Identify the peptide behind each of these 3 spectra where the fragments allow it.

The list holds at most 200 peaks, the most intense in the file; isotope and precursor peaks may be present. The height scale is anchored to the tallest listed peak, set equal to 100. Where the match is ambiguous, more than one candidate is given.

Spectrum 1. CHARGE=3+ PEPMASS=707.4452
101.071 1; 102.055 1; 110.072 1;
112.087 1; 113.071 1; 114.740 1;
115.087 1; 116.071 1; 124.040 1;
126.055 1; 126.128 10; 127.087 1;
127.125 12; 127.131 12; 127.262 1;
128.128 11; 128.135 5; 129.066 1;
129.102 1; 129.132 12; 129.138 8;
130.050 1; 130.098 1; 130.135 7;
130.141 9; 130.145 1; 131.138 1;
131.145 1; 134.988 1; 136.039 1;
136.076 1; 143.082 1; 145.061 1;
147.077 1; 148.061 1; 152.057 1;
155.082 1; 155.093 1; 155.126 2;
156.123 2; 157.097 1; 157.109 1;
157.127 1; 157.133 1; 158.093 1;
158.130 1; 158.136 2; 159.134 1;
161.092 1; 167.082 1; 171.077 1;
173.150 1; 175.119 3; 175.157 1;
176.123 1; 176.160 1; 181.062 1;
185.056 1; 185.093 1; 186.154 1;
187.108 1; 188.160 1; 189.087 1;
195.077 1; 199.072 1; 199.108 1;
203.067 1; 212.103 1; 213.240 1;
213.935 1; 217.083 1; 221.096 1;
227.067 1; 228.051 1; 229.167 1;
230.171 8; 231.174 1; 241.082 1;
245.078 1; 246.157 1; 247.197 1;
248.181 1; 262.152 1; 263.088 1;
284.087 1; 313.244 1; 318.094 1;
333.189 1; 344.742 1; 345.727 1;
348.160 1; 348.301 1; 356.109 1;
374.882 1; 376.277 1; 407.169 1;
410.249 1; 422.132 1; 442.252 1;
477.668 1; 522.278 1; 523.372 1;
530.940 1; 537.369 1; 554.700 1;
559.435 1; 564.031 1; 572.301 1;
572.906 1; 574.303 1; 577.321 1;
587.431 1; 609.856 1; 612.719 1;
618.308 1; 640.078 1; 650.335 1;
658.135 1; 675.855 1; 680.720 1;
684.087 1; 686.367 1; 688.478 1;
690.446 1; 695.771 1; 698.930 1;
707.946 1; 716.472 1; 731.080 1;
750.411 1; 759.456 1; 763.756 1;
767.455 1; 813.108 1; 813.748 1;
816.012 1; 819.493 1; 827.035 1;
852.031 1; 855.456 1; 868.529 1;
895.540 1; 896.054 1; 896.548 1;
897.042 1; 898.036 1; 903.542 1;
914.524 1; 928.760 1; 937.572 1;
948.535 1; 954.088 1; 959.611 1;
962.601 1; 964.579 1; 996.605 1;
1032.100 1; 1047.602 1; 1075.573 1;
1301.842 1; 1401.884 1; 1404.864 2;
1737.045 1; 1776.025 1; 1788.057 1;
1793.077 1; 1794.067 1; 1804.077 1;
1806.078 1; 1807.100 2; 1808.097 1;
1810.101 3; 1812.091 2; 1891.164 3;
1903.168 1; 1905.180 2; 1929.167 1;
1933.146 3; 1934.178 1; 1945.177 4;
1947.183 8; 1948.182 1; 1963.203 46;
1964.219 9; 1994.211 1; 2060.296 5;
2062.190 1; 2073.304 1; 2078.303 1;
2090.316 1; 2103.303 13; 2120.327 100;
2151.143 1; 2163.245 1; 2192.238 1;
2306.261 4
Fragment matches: imm H at 110.072; imm R-NH3 at 112.087; reporter at 126.128; reporter at 127.125; reporter at 127.131; reporter at 128.128; reporter at 128.135; reporter at 129.132; reporter at 129.138; reporter at 130.135; reporter at 130.141; reporter at 130.145; reporter at 131.138; reporter at 131.145; y1-H2O at 157.109; y1-NH3 at 158.093; y1 at 175.119; y1 13C at 176.123; whole tag at 230.171; whole tag 13C at 231.174; y2 at 262.152; y5++ at 537.369; a1 at 559.435; b1 at 587.431; y4 at 716.472; y9++ at 767.455; b5 at 1047.602; b6 at 1404.864; b9-NH3 at 1929.167; p at 2120.327
Best hit: (+229.16)-K(+229.16)AHHDK(+229.16)K(+229.16)PSR
ID confidence: uncertain
Alternative assignments: nothing close

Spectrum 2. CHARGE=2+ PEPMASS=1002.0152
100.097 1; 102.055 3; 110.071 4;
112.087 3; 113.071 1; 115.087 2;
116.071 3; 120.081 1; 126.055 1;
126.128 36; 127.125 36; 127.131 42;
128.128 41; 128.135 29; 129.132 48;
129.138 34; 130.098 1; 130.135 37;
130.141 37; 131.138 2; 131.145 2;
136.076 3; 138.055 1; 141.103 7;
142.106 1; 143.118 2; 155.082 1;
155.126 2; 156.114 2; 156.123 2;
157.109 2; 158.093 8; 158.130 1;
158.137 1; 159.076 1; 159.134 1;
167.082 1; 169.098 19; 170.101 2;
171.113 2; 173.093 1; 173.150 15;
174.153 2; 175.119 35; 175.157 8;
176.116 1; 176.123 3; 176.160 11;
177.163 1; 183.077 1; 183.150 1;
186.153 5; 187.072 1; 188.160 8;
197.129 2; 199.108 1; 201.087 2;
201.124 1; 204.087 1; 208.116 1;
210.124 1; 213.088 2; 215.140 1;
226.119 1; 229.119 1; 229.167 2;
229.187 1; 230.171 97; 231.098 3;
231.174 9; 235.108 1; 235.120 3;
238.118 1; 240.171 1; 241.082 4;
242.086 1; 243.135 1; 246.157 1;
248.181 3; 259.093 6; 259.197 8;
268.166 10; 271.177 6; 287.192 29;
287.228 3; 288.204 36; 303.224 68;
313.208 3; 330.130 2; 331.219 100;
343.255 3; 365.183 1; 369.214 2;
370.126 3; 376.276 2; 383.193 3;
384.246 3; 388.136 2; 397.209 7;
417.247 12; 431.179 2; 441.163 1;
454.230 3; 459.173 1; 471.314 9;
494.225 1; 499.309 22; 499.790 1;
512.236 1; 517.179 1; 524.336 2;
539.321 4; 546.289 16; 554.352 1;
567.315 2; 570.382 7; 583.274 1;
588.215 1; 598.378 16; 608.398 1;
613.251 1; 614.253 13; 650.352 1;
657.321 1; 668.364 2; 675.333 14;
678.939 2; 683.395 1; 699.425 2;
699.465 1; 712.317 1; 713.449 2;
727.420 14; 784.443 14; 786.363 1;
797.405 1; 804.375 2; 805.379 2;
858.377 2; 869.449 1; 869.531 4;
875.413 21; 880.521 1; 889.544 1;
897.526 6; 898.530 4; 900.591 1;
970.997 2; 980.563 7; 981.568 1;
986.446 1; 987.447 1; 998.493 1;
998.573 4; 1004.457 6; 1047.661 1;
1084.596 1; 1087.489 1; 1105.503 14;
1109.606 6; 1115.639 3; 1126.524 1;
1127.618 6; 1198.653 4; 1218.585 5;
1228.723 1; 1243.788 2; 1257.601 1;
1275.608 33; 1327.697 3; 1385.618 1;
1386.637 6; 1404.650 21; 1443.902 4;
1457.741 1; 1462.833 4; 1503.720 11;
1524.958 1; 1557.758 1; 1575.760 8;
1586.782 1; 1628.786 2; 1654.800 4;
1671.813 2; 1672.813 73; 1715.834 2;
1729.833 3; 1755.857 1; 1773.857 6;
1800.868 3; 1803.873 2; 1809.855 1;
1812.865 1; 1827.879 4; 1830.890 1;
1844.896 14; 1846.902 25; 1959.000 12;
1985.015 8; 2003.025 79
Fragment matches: no ion series assigned
Best hit: unidentified

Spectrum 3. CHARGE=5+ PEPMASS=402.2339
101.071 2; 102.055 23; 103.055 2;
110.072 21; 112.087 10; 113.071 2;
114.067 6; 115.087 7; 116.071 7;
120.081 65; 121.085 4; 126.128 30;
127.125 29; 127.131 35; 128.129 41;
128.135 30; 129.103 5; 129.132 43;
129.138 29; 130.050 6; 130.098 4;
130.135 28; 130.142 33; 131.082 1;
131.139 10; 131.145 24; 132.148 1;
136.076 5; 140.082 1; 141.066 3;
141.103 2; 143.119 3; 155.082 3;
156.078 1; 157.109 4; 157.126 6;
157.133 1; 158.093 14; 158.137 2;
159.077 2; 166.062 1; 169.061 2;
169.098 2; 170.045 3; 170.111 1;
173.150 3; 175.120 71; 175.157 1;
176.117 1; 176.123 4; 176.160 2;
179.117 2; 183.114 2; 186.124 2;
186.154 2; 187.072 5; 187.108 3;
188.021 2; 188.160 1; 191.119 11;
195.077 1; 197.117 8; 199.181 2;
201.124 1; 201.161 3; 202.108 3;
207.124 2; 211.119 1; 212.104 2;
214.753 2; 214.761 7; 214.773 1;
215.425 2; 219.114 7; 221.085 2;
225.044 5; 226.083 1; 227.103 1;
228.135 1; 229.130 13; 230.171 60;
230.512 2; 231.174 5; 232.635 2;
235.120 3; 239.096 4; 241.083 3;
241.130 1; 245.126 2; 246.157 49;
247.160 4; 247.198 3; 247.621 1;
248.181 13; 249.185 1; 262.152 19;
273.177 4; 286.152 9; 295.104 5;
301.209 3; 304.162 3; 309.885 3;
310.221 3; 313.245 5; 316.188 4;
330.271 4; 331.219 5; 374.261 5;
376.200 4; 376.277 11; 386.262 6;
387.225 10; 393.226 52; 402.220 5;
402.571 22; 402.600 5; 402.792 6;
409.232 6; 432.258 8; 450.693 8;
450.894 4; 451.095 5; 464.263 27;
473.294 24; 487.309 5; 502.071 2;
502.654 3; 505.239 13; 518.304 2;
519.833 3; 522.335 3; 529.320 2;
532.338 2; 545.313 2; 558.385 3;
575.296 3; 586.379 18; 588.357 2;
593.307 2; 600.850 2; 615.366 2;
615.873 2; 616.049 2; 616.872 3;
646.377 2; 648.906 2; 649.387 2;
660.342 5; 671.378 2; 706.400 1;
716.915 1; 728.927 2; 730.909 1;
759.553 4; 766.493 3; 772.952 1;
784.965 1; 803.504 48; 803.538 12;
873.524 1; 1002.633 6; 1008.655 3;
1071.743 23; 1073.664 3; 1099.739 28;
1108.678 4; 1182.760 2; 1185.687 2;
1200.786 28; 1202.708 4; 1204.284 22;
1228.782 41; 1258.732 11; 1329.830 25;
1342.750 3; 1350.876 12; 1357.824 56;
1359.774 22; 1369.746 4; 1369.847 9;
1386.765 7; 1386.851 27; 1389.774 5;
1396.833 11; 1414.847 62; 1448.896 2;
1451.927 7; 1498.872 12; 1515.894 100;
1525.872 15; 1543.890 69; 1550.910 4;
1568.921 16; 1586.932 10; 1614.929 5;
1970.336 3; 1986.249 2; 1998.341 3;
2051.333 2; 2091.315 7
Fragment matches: imm E at 102.055; imm R-NH3 at 112.087; imm F at 120.081; imm F 13C at 121.085; reporter at 126.128; reporter at 127.125; reporter at 127.131; reporter at 128.129; reporter at 128.135; reporter at 129.132; reporter at 129.138; reporter at 130.135; reporter at 130.142; reporter at 131.139; reporter at 131.145; reporter 13C at 132.148; y1-H2O at 157.109; y1-NH3 at 158.093; y1 at 175.120; y1 13C at 176.123; y3++ at 197.117; y2-NH3 at 229.130; whole tag at 230.171; whole tag 13C at 231.174; y4++ at 232.635; y2 at 246.157; y2 13C at 247.160; b1 at 301.209; y3-NH3 at 376.200; y3 at 393.226; y4 at 464.263; a12 at 1515.894; b12-H2O at 1525.872; b12 at 1543.890; a13 at 1586.932; b13 at 1614.929
Best hit: (+229.16)-AAVIRLGLMEM(+15.99)IAFAR
ID confidence: outside chance
Alternative assignments: (+229.16)-AAVIRLGLM(+15.99)EMIAFAR (outside chance)

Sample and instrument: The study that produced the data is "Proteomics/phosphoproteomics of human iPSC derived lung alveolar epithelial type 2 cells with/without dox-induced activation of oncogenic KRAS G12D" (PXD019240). Sample: Homo sapiens. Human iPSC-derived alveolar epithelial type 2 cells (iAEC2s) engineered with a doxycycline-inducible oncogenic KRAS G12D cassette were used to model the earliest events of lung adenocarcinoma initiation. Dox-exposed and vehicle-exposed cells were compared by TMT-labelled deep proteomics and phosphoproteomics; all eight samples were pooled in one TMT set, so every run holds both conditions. Protein digestion was performed with trypsin. The instrument in this experiment was Q Exactive HF-X. Charge deconvolution was applied to those fragments whose charge was readable.